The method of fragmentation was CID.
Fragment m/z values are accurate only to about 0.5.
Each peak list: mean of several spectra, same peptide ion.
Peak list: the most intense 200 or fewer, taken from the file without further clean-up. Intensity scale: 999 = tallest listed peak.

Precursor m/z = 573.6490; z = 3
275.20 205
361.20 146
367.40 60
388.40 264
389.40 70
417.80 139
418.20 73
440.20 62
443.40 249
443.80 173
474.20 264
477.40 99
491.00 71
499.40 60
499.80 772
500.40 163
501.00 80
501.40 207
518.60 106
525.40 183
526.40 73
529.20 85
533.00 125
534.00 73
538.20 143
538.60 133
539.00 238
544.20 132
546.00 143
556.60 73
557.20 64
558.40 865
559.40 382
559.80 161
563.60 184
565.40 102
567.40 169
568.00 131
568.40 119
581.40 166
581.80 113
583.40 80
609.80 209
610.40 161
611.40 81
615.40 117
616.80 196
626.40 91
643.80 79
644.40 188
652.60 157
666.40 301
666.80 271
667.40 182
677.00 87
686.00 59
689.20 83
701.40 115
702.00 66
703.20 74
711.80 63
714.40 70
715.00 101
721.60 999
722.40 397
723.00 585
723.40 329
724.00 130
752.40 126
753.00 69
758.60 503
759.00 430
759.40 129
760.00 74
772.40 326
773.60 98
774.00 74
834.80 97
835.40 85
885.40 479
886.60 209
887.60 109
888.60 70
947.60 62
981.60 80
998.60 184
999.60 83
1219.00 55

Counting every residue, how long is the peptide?
A total of 16 residues.

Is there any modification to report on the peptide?
No, there is none to report.

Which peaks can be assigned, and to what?
y3 at 275.20, y4 at 388.40, y4 M+1 at 389.40, y8++ at 417.80, b8++ at 443.40, b4 at 474.20, b9-H2O++ at 491.00, b9++ at 499.80, y5 at 501.40, y10++ at 538.60, y6 at 558.40, y6 M+1 at 559.40, precursor-H2O+++ at 568.00, b10++ at 581.40, b11++ at 609.80, b6 at 644.40, b12++ at 666.40, y7 at 721.60, y7 M+1 at 722.40, b13++ at 723.00, y14++ at 752.40, b14++ at 758.60, b7 at 772.40, b7 M+1 at 773.60, b8 at 885.40, b8 M+1 at 886.60, y9 at 947.60, b9 at 998.60, b9 M+1 at 999.60

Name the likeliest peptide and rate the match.
1. SQEEAVQLLYGLIAGK | firm

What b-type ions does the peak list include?
b4, b6, b7, b8, b9, b10, b11, b12, b13 and b14.

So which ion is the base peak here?
The signal at m/z 721.60 corresponds to y7, namely the last 7 residues (YGLIAGK), charge 1+.